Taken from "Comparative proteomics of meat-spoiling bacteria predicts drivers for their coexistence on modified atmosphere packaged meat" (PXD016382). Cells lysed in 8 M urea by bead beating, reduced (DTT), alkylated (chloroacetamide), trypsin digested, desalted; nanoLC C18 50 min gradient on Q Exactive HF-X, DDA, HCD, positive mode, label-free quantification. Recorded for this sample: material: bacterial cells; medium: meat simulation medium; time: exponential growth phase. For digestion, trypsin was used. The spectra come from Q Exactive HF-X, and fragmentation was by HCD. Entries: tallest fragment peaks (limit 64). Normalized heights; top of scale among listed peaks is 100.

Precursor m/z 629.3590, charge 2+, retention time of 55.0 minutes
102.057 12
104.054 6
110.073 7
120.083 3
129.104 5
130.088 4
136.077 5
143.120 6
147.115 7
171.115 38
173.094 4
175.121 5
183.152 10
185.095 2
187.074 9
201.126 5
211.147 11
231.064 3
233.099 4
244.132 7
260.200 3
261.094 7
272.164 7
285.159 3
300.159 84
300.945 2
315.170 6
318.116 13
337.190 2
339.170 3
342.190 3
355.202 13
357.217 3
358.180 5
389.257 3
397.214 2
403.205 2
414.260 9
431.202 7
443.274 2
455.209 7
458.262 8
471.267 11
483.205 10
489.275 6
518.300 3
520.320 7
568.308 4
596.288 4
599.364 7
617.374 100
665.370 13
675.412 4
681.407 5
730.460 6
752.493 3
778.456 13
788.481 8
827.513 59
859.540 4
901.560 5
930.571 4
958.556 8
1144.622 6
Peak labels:
- imm(E), 102.057
- imm(M), 104.054
- y1-H2O, 129.104
- y1-NH3, 130.088
- imm(Y), 136.077
- a2, 143.120
- y1, 147.115
- b2, 171.115
- PL-CO internal, 183.152
- GE internal, 187.074
- PL internal, 211.147
- EM-CO internal, 233.099
- y2, 260.200
- EM internal, 261.094
- a3, 272.164
- b3, 300.159
- GEM internal, 318.116
- MPL internal, 342.190
- y6-NH3²⁺, 357.217
- PPY internal, 358.180
- a4, 403.205
- y7²⁺, 414.260
- b4, 431.202
- y8-NH3²⁺, 471.267
- y4, 520.320
- y5, 617.374
- PLPPYI internal, 681.407
- y6, 730.460
- y7, 827.513
- y8, 958.556
- y10, 1144.622
Assignment: LGEMPLPPYIK
Estimated probability: 99%
Alternative assignments: none
PTMs: none | Chemical formula: C60H96N12O15S | Calculated mass: 1256.6839 Da | Bonds covered: 9 of 10 | Neutral mass: 1256.703 Da | Residues the ladder does not order: P8-Y9